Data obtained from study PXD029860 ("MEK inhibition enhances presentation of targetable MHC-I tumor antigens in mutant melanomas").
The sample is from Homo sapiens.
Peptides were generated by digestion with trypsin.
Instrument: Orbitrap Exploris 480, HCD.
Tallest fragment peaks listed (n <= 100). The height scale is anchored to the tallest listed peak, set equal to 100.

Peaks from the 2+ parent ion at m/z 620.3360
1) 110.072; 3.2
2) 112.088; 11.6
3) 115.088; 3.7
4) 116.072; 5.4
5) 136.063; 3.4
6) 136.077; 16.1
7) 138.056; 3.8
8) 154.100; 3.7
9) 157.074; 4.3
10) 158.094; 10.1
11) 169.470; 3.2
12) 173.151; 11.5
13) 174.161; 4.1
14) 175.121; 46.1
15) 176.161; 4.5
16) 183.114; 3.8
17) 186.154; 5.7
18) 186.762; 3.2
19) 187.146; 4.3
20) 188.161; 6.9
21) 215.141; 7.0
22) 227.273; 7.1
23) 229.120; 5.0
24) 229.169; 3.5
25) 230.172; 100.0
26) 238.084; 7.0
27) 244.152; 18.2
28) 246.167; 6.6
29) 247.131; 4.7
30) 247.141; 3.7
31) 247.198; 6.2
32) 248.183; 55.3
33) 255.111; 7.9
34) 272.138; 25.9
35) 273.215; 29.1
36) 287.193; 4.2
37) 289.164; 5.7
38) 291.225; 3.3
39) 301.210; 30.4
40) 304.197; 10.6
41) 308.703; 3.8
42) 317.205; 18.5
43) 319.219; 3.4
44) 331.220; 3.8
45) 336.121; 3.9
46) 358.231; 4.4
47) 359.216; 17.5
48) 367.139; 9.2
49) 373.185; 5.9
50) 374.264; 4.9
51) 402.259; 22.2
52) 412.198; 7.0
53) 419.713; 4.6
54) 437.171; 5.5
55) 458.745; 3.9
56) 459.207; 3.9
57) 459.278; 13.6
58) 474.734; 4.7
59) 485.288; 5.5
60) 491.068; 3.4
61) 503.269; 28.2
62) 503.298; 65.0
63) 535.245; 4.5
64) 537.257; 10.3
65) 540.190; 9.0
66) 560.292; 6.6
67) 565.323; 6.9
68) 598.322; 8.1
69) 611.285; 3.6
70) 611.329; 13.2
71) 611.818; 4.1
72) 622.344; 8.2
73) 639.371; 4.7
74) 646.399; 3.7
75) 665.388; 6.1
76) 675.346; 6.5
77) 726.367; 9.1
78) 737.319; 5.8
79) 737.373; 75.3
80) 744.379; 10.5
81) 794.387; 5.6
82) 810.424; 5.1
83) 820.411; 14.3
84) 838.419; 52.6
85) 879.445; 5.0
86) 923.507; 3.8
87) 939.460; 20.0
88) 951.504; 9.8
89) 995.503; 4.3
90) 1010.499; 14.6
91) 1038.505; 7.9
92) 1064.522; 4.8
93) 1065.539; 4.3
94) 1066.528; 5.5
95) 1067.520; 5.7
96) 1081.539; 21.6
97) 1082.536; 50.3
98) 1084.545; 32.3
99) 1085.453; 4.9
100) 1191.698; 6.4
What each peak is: 175.12 -> y1, 289.16 -> y2, 503.30 -> y4, 675.35 -> y6, 419.71 -> y7++, 939.46 -> y8, 301.21 -> b1, 402.26 -> b2, 565.32 -> b3, 622.34 -> b4, 737.37 -> b5, 838.42 -> b6, 951.50 -> b7, 158.09 -> y1-NH3, 272.14 -> y2-NH3, 485.29 -> y4-H2O, 820.41 -> b6-H2O, 273.22 -> a1, 374.26 -> a2, 810.42 -> a6, 923.51 -> a7, 611.33 -> precursor-H2O++, 611.82 -> precursor-NH3++, 336.12 -> int YGD, 437.17 -> int TYGD, 112.09 -> imm R-NH3, 136.08 -> imm Y, 230.17 -> tag ion
Shortlist:
1. (+229.16)-ATYGDTINR, 0.99
Mods: a TMT 6/10/11-plex tag on the N-terminus
Share of listed intensity explained: 50%
Bonds covered: 8 of 8
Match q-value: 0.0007
Protein: Sorting nexin-13 (SNX13, Q9Y5W8)